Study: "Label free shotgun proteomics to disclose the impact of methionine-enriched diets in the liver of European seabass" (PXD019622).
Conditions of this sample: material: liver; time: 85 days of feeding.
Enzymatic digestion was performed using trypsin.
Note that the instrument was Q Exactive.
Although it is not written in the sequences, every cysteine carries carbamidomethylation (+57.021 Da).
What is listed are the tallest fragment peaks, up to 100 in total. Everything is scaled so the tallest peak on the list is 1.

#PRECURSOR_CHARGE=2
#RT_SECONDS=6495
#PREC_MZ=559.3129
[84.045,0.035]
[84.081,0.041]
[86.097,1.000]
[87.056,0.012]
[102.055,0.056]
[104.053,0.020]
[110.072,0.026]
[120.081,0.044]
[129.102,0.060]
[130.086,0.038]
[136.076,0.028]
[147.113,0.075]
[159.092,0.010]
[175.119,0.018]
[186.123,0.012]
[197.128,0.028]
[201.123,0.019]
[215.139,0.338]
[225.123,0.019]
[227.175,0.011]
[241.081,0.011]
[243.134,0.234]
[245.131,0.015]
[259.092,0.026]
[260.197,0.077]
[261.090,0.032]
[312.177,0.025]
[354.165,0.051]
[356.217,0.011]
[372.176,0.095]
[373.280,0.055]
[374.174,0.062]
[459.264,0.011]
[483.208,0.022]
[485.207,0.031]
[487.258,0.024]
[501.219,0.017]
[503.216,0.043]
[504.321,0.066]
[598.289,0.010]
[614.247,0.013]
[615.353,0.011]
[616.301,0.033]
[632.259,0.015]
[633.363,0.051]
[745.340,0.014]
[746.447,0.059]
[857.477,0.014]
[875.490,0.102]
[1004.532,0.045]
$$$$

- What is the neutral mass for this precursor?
  The value is 1116.611 Da, the product of (m/z − 1.00728) and 2.

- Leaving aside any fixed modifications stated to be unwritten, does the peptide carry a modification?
  No modification to report.

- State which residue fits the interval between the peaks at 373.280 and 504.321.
  The gap comes to 131.041. The residue that fits is methionine (M), residue mass 131.040.

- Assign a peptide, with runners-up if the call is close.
  IEELEMLLK (99%)

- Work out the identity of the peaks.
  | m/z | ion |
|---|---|
| 84.05 | imm(E-H2O) |
| 84.08 | imm(K-NH3) |
| 86.10 | imm(L/I) |
| 102.06 | imm(E) |
| 104.05 | imm(M) |
| 129.10 | y(1)-H2O |
| 130.09 | y(1)-NH3 |
| 147.11 | y(1) |
| 215.14 | a(2) |
| 225.12 | b(2)-H2O |
| 227.18 | int(LL) |
| 241.08 | int(EE-H2O) |
| 243.13 | b(2) |
| 245.13 | int(ML) |
| 259.09 | int(EE) |
| 260.20 | y(2) |
| 261.09 | int(EM) |
| 354.17 | b(3)-H2O |
| 372.18 | b(3) |
| 373.28 | y(3) |
| 374.17 | int(LEM) |
| 487.26 | int(LEML) |
| 501.22 | int(EELE) |
| 503.22 | int(ELEM) |
| 504.32 | y(4) |
| 615.35 | y(5)-H2O |
| 633.36 | y(5) |
| 745.34 | b(6) |
| 746.45 | y(6) |
| 857.48 | y(7)-H2O |
| 875.49 | y(7) |
| 1004.53 | y(8) |